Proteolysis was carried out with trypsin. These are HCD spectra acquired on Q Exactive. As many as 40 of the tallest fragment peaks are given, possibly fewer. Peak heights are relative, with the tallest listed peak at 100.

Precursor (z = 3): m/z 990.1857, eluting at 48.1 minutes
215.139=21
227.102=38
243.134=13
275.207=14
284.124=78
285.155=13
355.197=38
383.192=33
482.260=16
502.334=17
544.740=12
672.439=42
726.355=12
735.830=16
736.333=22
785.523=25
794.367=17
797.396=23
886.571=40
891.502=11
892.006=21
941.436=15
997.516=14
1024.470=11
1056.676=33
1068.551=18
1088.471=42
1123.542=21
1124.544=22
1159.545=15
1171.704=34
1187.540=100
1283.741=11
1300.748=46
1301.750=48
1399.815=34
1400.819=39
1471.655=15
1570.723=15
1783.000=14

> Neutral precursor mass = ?
2967.535 Da; that is (m/z − 1.00728) times 3.

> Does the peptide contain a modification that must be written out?
Yes. Mods: oxidation on M9.

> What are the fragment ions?
  275.207 y2 +KK
  502.334 y4 +NL
  672.439 y6 +GL
  785.523 y7 +I
  886.571 y8 +T
  1056.676 y10 +GL
  1171.704 y11 +D
  1300.748 y12 +E
  1399.815 y13 +V
  891.502 y17²⁺
  243.134 b2 +LE
  794.367 b7
  941.436 b8 +F
  1088.471 b9 +M(+15.99)
  544.740 b9²⁺
  1187.540 b10 +V
  735.830 b13²⁺ +PEG
  1024.470 b9-CH4SO
  1123.542 b10-CH4SO
  215.139 a2
  1159.545 a10
  227.102 int. PE
  284.124 int. PEG
  285.155 int. GLN
  383.192 int. VPEG
  482.260 int. PEGVV
  736.333 b13²⁺+i
  892.006 y17²⁺+i
  1124.544 b10-CH4SO+i
  1301.750 y12+i
  1400.819 y13+i

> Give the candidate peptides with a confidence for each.
#1 LEGLDHEFM(+15.99)VPEGVVEDGLTIGLNLKK (prob. 99%)

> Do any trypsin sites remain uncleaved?
1 missed: after K26.